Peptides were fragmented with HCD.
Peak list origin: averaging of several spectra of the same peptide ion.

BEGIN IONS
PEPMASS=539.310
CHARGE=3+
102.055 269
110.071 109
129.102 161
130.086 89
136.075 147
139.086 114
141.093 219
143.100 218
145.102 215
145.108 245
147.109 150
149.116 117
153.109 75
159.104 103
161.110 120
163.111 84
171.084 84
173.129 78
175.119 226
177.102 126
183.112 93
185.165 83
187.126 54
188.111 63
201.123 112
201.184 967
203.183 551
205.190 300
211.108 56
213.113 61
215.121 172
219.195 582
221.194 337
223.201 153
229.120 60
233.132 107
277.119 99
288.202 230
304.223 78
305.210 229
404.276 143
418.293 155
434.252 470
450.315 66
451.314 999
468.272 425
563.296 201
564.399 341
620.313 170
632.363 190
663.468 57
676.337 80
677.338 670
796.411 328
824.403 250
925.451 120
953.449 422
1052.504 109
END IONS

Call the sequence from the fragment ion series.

From precursor m/z 539.310 and charge 3+, the neutral mass comes to 1614.908 Da.

From the C-terminus, the y series, with water plus one proton (19.018) as its origin:
y1 451.314: +432.296 = K(+304.21)
y2 564.399: +113.085 = L/I
y3 663.468: +99.069 = V
Last y -> MH+ (whole peptide): 952.45 = a gap, not read here

For the b series, read from the N-terminus and start from a proton (1.007):
b1 434.252: +433.245 = E with the terminal +304.21
b2 563.296: +129.044 = E
b3 620.313: +57.017 = G
b4 677.338: +57.025 = G
b5 824.403: +147.065 = F
b6 953.449: +129.046 = E
b7 1052.504: +99.055 = V
From the last b ion to the whole peptide (MH+ - H2O): 545.40 = a gap that could be K(+304.21) + L/I

(+304.21)-EEGGFEVIK(+304.21), calculated mass 1614.908 Da, is the peptide that was matched. The ladders do not distinguish L from I.

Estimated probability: 99%
Fragment ions:
102.055: immonium E
305.210: tag ion
434.252: b1
451.314: y1
563.296: b2
564.399: y2
620.313: b3
663.468: y3
677.338: b4
796.411: a5
824.403: b5
925.451: a6
953.449: b6
1052.504: b7